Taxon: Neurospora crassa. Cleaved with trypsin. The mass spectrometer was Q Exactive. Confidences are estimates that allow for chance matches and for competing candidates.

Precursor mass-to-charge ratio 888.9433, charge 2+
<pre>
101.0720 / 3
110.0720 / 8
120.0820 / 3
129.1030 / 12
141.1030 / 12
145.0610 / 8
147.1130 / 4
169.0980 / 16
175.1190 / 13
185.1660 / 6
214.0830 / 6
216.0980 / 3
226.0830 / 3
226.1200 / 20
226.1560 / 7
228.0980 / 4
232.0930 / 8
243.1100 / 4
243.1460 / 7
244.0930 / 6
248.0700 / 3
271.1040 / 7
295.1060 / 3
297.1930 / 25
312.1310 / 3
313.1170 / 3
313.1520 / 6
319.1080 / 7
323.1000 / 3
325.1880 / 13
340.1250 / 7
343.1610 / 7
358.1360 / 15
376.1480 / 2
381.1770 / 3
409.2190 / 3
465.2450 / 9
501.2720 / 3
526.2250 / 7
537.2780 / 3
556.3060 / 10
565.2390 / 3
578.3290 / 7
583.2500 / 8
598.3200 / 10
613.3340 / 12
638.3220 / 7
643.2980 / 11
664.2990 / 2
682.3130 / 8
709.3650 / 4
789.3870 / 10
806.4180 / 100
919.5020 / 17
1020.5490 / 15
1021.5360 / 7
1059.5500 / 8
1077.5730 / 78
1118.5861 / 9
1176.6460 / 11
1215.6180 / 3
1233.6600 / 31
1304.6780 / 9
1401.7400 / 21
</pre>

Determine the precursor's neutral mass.
The neutral mass is 1775.872 Da, from (m/z − 1.00728) × 2.

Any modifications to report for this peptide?
The answer is no.

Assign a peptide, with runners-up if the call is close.
SGSGSPAGVGTLPATQFSR
Est. probability: 99%
Also possible: none

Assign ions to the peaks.
175.12 y1, 409.22 y3, 537.28 y4, 638.32 y5, 709.37 y6, 806.42 y7, 919.50 y8, 1020.55 y9, 1077.57 y10, 1176.65 y11, 1233.66 y12, 1401.74 y14, 145.06 b2, 232.09 b3, 376.15 b5, 789.39 y7-17, 1059.55 y10-18, 214.08 b3-18, 271.10 b4-18, 358.14 b5-18, 526.23 b7-18, 583.25 b8-18, 682.31 b9-18, 141.10 internal PA-28, 169.10 internal PA, 226.12 internal PAG, 313.15 internal GSPA, 325.19 internal PAGV, 101.07 immonium Q, 120.08 immonium F

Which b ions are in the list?
b2, b3 and b5.

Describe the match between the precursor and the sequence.
Calculated m/z: 888.9474; error: -4.6 ppm.

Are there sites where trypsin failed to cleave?
None.

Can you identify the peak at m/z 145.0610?
The m/z 145.0610 peak is b2, meaning the first 2 residues (SG), charge 1+.